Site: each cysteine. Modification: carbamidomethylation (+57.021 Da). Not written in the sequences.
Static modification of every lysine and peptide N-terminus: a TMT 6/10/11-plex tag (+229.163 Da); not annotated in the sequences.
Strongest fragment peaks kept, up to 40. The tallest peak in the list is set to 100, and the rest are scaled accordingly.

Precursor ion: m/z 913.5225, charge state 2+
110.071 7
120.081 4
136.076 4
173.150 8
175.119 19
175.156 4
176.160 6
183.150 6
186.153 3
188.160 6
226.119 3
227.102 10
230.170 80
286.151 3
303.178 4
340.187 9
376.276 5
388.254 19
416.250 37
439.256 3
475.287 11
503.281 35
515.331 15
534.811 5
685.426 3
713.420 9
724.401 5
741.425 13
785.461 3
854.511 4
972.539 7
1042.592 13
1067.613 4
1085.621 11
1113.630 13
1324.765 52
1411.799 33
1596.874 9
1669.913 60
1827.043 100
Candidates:
* WSPIASTLPELVQR	near certain, 99%
Modified residues: only the fixed ones
Calculated mass: 1825.0301 Da
Error: +0.2 ppm
Stretches of unproven order: P3-I4, S6-T7, P9-E10, L11-V12
Peaks accounted for:
y1: 175.119
tag ion: 230.170
y2-NH3: 286.151
y2: 303.178
LPE internal: 340.187
a1: 388.254
b1: 416.250
PELV internal: 439.256
a2: 475.287
b2: 503.281
y4: 515.331
a4: 685.426
b4: 713.420
y6-NH3: 724.401
y6: 741.425
y7: 854.511
b7: 972.539
y9: 1042.592
b8-H2O: 1067.613
b8: 1085.621
y10: 1113.630

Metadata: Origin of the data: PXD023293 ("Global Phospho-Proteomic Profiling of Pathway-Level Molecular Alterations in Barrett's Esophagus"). Biological source: Homo sapiens. Experimental condition: material: esophageal biopsy; multiplexed: Barrett's esophagus, paired adjacent normal and non-Barrett's control biopsies. The digesting enzyme was trypsin. Spectra from Q Exactive HF-X. Fragments with a clear isotope pattern were recalculated as singly charged ions.